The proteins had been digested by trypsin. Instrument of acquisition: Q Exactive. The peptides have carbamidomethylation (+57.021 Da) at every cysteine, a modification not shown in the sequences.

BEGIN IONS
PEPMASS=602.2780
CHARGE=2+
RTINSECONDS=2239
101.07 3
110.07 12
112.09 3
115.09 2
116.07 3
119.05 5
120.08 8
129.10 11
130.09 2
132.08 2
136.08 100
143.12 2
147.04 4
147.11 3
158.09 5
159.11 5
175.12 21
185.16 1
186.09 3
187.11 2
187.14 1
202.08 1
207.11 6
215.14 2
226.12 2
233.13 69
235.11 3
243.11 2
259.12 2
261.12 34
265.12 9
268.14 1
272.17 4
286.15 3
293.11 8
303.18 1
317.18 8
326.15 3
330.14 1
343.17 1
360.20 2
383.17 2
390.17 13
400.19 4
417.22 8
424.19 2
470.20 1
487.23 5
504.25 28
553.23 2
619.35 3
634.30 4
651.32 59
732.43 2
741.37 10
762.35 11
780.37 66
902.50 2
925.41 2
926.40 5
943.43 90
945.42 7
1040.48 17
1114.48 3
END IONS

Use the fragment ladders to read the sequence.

With a charge of 2+, the precursor at m/z 602.2780 amounts to 1202.541 Da as a neutral molecule.

Reading the y ions from the C-terminus, with water plus a proton (19.018) as the start:
y1 175.12: +156.10 = R
y2 303.18: +128.06 = Q
y3 360.20: +57.02 = G
y4 417.22: +57.02 = G
y5 504.25: +87.03 = S
y6 651.32: +147.07 = F
y7 780.37: +129.05 = E
y8 943.43: +163.06 = Y
y9 1040.48: +97.05 = P
Delta mass, final y ion to intact peptide (MH+): 163.07 = Y

b ions, from the N-terminus, starting at a proton (1.007):
b2 261.12: +260.11 = a gap that could be L/I + M(+15.99), or P + Y
b3 424.19: +163.07 = Y
b4 553.23: +129.04 = E

matched_peptide = YPYEFSGGQR; calculated_mass = 1202.536 Da.

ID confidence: secure
Fragment ions:
- Q immonium, 101.07
- R-NH3 immonium, 112.09
- F immonium, 120.08
- Y immonium, 136.08
- y1-NH3, 158.09
- y1, 175.12
- int GQ, 186.09
- int SGG, 202.08
- int FS-CO, 207.11
- a2, 233.13
- int FS, 235.11
- int GGQ, 243.11
- b2, 261.12
- int YE-CO, 265.12
- y2-NH3, 286.15
- int YE, 293.11
- y2, 303.18
- int SGGQ, 330.14
- y3-NH3, 343.17
- y3, 360.20
- int PYE, 390.17
- y4-NH3, 400.19
- y4, 417.22
- b3, 424.19
- y5-NH3, 487.23
- y5, 504.25
- b4, 553.23
- y6-NH3, 634.30
- y6, 651.32
- y7-H2O, 762.35
- y7, 780.37
- y8-H2O, 925.41
- y8-NH3, 926.40
- y8, 943.43
- y9, 1040.48